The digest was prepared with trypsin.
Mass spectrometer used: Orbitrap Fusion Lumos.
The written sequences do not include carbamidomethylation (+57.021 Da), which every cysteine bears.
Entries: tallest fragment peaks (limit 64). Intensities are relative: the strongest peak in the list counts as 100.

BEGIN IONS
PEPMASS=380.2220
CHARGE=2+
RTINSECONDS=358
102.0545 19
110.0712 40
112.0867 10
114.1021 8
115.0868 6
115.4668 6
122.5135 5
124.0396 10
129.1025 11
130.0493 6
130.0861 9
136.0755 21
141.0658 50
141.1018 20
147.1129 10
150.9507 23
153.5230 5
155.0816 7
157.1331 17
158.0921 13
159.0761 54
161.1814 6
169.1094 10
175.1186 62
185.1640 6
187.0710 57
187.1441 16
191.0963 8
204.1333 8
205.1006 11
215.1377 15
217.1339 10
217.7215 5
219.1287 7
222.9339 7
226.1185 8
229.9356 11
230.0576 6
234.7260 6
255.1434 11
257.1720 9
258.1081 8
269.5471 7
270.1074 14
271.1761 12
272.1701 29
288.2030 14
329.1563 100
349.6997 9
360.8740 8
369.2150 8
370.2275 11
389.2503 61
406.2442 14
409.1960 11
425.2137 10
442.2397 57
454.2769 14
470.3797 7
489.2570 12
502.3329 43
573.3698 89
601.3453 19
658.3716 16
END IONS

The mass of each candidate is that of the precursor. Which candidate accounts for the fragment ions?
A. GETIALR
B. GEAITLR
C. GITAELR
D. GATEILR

(B)
Ion types: b and y; matched: 4 for A, 7 for B, 2 for C and 2 for D.

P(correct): 95%
Peak identities: 102.0545 [immonium E]; 112.0867 [immonium R-NH3]; 158.0921 [y1-NH3]; 159.0761 [a2]; 175.1186 [y1]; 187.0710 [b2]; 258.1081 [b3]; 271.1761 [y2-NH3]; 288.2030 [y2]; 389.2503 [y3]; 502.3329 [y4]; 573.3698 [y5]